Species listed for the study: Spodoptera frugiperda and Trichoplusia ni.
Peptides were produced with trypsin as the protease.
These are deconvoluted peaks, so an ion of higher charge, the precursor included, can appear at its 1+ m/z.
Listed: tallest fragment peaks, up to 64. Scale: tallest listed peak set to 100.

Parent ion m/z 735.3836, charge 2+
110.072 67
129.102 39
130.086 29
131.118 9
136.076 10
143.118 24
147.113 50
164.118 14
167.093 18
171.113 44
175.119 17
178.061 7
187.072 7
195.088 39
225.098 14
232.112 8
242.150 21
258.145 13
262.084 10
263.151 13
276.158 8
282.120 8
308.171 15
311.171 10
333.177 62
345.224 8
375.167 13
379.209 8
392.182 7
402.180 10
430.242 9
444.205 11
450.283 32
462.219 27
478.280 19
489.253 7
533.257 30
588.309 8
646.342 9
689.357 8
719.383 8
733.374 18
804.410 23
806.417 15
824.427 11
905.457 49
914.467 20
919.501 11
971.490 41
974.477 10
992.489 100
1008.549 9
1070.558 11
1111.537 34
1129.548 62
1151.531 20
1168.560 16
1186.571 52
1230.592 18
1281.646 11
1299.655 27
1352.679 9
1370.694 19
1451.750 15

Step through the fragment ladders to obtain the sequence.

Precursor m/z = 735.3836, charge = 2+, neutral mass = 1468.753 Da.

y series, read from the C-terminus, starting from water plus a proton (19.018):
y1 147.113: +128.095 = K
y2 276.158: +129.045 = E
y3 333.177: +57.019 = G
y4 462.219: +129.042 = E
y5 533.257: +71.038 = A
y6 646.342: +113.085 = L/I
y7 733.374: +87.032 = S
y8 804.410: +71.036 = A
y9 905.457: +101.047 = T
y10 992.489: +87.032 = S
y11 1129.548: +137.059 = H
y12 1186.571: +57.023 = G
y13 1299.655: +113.084 = L/I
y14 1370.694: +71.039 = A
Step from the final y ion to the whole peptide (MH+): 99.07 = V

Stepping through the b ions from the N-terminus, beginning from a proton (1.007):
b2 171.113: +170.106 = possibly A + V, or G + L/I (order not shown)
b? 478.280: +307.167 = a gap, left open
b? 824.427: +346.147 = a gap, left open
b? 1008.549: +184.122 = possibly A + L/I (order not shown)

The assignment is VALGHSTASLAEGEK, and calculation gives its mass as 1468.752 Da. The steps do not tell L from I, so the letters chosen there are not shown by the ladders.

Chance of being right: 0.99
Ion assignments: immonium H at 110.072 | y(1)-H2O at 129.102 | y(1)-NH3 at 130.086 | a(2) at 143.118 | y(1) at 147.113 | int GH-CO at 167.093 | b(2) at 171.113 | int EG at 187.072 | int GH at 195.088 | int HS at 225.098 | int ALG at 242.150 | y(2)-H2O at 258.145 | y(2) at 276.158 | int GHS at 282.120 | int LGH at 308.171 | y(3) at 333.177 | int ALGH at 379.209 | y(4)-H2O at 444.205 | a(5) at 450.283 | y(4) at 462.219 | b(5) at 478.280 | y(5) at 533.257 | y(6) at 646.342 | b(8)-H2O at 719.383 | y(7) at 733.374 | y(8) at 804.410 | b(9)-H2O at 806.417 | b(9) at 824.427 | y(9) at 905.457 | b(10)-H2O at 919.501 | y(10)-H2O at 974.477 | y(10) at 992.489 | b(11) at 1008.549 | y(11)-H2O at 1111.537 | y(11) at 1129.548 | y(12)-H2O at 1168.560 | y(12) at 1186.571 | y(13)-H2O at 1281.646 | y(13) at 1299.655 | y(14)-H2O at 1352.679 | y(14) at 1370.694